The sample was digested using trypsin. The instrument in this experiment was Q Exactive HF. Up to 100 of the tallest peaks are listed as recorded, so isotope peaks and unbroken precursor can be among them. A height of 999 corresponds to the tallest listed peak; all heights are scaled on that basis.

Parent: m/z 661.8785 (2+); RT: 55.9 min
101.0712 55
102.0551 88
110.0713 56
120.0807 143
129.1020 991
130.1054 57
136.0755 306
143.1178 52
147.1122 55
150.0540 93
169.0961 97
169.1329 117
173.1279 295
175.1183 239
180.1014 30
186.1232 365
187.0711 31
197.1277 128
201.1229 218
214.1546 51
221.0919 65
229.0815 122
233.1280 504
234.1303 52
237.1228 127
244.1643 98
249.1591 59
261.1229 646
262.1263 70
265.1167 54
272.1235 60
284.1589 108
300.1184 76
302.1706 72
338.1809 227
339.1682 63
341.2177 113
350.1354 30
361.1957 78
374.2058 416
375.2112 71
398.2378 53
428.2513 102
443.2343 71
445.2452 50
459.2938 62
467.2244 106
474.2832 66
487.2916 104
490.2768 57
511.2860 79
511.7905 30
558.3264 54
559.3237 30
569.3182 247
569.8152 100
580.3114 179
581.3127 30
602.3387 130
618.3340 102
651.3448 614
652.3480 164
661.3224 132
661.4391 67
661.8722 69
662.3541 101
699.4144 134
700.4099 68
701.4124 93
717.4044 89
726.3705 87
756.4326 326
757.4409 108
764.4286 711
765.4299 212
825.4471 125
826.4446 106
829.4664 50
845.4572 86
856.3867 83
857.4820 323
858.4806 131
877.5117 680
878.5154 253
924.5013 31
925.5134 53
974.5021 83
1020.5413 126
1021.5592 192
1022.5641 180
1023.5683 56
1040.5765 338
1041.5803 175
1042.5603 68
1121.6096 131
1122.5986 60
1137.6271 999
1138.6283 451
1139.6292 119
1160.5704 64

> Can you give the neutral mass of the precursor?
The neutral mass is 1321.742 Da, from (m/z − 1.00728) × 2.

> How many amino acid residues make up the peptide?
It has 11 residues.

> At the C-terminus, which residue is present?
R, that is, arginine.

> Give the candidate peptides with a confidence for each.
#1 GKPYLIALEYR: very strong, 99%

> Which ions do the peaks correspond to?
  175.1183 y1
  338.1809 y2
  467.2244 y3
  580.3114 y4
  651.3448 y5
  764.4286 y6
  877.5117 y7
  1040.5765 y8
  1137.6271 y9
  569.3182 y9^2
  186.1232 b2
  374.2058 y6-17^2
  169.0961 b2-17
  661.8722 prec^2
  487.2916 internal PYLI
  558.3264 internal PYLIA
  102.0551 immonium E
  136.0755 immonium Y
  569.8152 y9^2+i
  581.3127 y4+i
  652.3480 y5+i
  765.4299 y6+i
  878.5154 y7+i
  1041.5803 y8+i
  1138.6283 y9+i
  1139.6292 y9+2i
Probable co-eluting peptide: SLTYTGPINSLR (2+), giving b2 201.1229, b3 302.1706, y6 699.4144, y7 756.4326, y8 857.4820, y9 1020.5413